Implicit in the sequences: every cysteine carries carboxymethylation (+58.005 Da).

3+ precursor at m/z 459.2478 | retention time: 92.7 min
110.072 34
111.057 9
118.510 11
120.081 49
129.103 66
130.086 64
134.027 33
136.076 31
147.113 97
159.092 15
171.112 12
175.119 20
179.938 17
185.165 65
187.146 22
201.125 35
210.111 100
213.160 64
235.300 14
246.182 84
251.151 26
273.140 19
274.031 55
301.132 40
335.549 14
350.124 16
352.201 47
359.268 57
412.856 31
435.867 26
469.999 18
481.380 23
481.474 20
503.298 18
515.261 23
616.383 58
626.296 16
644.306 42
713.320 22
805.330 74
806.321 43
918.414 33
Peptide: TLHYECIVLVK
Match confidence: 0.99
Mods: only the fixed ones | Molecular formula: C63H102N14O18S | Precursor mass error: -0.1 ppm | Bonds covered: 8 of 10 | Protein match: ADP-sugar pyrophosphatase (NUDT5, Q9UKK9) | Location: 71-81 | Stretches of unproven order: T1-H3
Fragment annotation: y1 +K at 147.11 | y2 +V at 246.18 | y3 +L at 359.27 | b3 +TLH at 352.20 | b4 +Y at 515.26 | b5 +E at 644.31 | b6 +C at 805.33 | b7 +I at 918.41 | y1-H2O at 129.10 | y1-NH3 at 130.09 | b5-H2O at 626.30 | a2 at 187.15 | imm(H) at 110.07 | imm(Y) at 136.08

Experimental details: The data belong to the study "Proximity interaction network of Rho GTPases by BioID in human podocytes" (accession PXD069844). Species: Homo sapiens. Sample conditions: material: immortalized podocytes, streptavidin pulldown; treatment: BioID bait Rac1; genotype: wild type. The enzyme used for digestion was trypsin. Instrument used: Orbitrap Fusion.